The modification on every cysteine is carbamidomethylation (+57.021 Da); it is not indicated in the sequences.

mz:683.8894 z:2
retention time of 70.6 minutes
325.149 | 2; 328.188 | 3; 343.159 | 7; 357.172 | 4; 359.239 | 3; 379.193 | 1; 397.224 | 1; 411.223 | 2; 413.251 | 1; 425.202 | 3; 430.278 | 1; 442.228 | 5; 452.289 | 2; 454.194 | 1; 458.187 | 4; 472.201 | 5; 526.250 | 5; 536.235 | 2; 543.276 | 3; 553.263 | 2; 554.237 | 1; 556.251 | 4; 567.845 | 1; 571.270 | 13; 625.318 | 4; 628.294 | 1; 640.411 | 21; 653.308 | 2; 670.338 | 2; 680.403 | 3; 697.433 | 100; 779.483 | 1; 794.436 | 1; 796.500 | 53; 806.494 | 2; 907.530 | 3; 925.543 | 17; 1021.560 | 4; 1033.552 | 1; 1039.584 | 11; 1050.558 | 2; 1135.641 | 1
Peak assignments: 359.239: y3 +LAR; 430.278: y4 +A; 640.411: y6 +PL; 697.433: y7 +G; 796.500: y8 +V; 925.543: y9 +E; 1039.584: y10 +N; 328.188: b3 +VDI; 442.228: b4 +N; 571.270: b5 +E; 670.338: b6 +V; 413.251: y4-17; 680.403: y7-17; 907.530: y9-18; 1135.641: y11-17; 425.202: b4-17; 553.263: b5-18; 653.308: b6-17; 543.276: a5; 343.159: int. DIN; 472.201: int. DINE
Top hit: VDINEVGPLALAR
Estimated confidence: 0.99
PTMs: none | Elemental formula: C60H103N17O19 | Calculated monoisotopic mass: 1365.7616 Da | Precursor error: +1.9 ppm

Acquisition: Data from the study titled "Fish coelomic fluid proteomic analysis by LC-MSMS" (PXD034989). The digest was prepared with trypsin. Acquired on timsTOF Pro.